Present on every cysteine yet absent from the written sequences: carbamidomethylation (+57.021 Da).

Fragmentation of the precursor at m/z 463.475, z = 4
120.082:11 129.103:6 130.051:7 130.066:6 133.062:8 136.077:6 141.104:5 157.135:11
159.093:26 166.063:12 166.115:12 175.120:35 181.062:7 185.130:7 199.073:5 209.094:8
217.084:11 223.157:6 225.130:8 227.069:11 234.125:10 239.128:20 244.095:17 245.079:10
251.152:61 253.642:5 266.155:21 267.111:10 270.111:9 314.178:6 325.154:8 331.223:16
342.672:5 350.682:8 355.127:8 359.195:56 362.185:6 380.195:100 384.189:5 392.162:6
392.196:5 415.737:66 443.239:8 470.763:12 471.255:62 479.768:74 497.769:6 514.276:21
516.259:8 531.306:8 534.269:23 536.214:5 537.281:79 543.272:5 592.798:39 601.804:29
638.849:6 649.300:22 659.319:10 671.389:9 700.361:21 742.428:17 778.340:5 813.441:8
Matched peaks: {"175.120": "y1", "331.223": "y2", "166.115": "y2++", "531.306": "y4", "266.155": "y4++", "359.195": "y5++", "415.737": "y6++", "479.768": "y7++", "537.281": "y8++", "601.804": "y9++", "659.319": "y10++", "251.152": "b2", "380.195": "b3", "239.128": "b4++", "534.269": "b5", "649.300": "b6", "325.154": "b6++", "778.340": "b7", "443.239": "y3-NH3", "514.276": "y4-NH3", "700.361": "y5-NH3", "350.682": "y5-NH3++", "813.441": "y6-NH3", "470.763": "y7-H2O++", "471.255": "y7-NH3++", "592.798": "y9-H2O++", "362.185": "b3-H2O", "516.259": "b5-H2O", "223.157": "a2", "217.084": "int DE-CO", "227.069": "int DE-H2O", "244.095": "int DQ", "245.079": "int DE", "267.111": "int HE", "270.111": "int PGD", "543.272": "int WAER", "159.093": "imm. W"}
Peptide matches:
- LHEPGDEDQLWAERR, probability 0.99
Mods: none
Chemical formula: C79H119N25O27
Calculated mass: 1849.8707 Da
Matched intensity: 82%
Backbone bonds with an ion: 12 of 14
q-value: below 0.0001
Protein match: Protein PRRC2C-like (LOC113493000, A0A7E5VE28)
Residues: 318-332
Species: Trichoplusia ni
Neutral mass: 1849.871 Da

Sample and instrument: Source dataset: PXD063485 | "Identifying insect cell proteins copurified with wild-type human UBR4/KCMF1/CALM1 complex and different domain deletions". Sample species: Trichoplusia ni. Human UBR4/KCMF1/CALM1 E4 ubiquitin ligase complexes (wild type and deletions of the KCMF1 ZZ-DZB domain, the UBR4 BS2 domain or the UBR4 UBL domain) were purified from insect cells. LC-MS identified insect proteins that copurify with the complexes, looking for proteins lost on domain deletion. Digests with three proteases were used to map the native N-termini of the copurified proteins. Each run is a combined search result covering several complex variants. The sample: strain: High Five cells; material: purified recombinant human UBR4/KCMF1/CALM1 complex with copurified insect proteins; extract: HisTrap affinity and size-exclusion purification. The sample was digested using trypsin. Instrument: Orbitrap Exploris 480; fragmentation: HCD.